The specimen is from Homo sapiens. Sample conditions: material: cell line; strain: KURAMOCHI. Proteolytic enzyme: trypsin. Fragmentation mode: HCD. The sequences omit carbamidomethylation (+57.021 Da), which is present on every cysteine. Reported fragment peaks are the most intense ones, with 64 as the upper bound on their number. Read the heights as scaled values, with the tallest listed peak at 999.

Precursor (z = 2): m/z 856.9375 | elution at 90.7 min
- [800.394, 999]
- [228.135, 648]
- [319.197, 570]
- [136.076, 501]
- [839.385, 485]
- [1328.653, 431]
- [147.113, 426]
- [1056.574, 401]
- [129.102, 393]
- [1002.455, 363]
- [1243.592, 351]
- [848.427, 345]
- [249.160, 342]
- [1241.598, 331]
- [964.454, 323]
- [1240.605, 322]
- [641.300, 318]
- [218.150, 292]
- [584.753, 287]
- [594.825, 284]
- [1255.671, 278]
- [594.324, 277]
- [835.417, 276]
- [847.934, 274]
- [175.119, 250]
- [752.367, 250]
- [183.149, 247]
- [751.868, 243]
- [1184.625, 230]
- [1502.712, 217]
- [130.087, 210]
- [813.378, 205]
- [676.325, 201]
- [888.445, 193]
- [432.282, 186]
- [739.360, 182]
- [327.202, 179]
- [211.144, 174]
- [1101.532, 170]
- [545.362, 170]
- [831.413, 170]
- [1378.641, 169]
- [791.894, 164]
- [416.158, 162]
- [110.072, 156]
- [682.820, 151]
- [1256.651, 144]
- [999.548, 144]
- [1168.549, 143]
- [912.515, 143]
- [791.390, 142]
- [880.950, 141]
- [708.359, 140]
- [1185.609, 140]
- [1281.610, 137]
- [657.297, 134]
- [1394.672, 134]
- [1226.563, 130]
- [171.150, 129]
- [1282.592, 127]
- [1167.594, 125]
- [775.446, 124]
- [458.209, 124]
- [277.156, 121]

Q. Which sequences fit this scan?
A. LPSCAQGSHTELLTAK
Confidence: high, 99%
Runners-up: none

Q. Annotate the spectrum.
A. 110.072 [H immonium]; 129.102 [y1-H2O]; 130.087 [y1-NH3]; 147.113 [y1]; 183.149 [a2]; 211.144 [b2]; 218.150 [y2]; 319.197 [y3]; 416.158 [PSCA internal]; 432.282 [y4]; 458.209 [b4]; 545.362 [y5]; 584.753 [b11^2]; 641.300 [b12^2]; 657.297 [b6]; 708.359 [y13^2]; 739.360 [b14-H2O^2]; 751.868 [y14^2]; 752.367 [y14^2 13C]; 775.446 [y7]; 791.390 [y15-H2O^2]; 791.894 [y15-H2O^2 13C]; 800.394 [y15^2]; 847.934 [precursor-H2O^2]; 848.427 [precursor-NH3^2]; 912.515 [y8]; 999.548 [y9]; 1056.574 [y10]; 1167.594 [y11-NH3]; 1184.625 [y11]; 1255.671 [y12]; 1394.672 [b13]; 1502.712 [y14]

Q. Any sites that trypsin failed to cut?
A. Count: 0.